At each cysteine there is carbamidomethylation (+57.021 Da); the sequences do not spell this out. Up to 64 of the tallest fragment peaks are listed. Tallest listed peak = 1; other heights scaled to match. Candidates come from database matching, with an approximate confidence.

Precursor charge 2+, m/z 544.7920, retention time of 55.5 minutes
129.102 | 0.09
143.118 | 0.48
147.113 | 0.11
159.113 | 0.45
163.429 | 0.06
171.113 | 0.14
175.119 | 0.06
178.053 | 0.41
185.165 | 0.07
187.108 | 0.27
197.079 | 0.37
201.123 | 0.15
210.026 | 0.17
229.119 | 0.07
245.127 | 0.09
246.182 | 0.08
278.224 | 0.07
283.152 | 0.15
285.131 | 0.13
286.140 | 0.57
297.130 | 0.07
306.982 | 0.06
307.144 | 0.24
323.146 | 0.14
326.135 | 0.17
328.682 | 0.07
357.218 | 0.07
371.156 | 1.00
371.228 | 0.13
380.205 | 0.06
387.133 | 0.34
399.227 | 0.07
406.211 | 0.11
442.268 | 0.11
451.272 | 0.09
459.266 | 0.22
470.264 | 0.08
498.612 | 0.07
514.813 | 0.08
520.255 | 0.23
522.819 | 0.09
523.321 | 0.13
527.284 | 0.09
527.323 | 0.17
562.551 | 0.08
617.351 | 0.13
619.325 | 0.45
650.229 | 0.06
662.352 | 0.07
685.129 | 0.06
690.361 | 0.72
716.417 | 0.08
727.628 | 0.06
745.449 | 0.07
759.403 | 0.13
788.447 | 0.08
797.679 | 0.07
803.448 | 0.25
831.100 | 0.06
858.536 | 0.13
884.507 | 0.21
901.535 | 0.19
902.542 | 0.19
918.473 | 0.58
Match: GLDLAVNVCK [99%]
Theoretical neutral mass: 1087.5696 Da | Bond coverage: 8 of 9 | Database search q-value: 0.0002
Assignments: 147.113 [y1], 307.144 [y2], 406.211 [y3], 520.255 [y4], 619.325 [y5], 690.361 [y6], 803.448 [y7], 918.473 [y8], 171.113 [b2], 286.140 [b3], 399.227 [b4], 470.264 [b5], 129.102 [y1-18], 143.118 [a2], 371.228 [a4], 442.268 [a5]

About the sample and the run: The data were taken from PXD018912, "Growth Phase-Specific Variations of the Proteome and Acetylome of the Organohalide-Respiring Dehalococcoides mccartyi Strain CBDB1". Sample species: Dehalococcoides mccartyi CBDB1. The sample: strain: CBDB1; material: cells; medium: carbonate-buffered synthetic medium with acetate, hydrogen and 1,2,3-trichlorobenzene. The protease used was trypsin.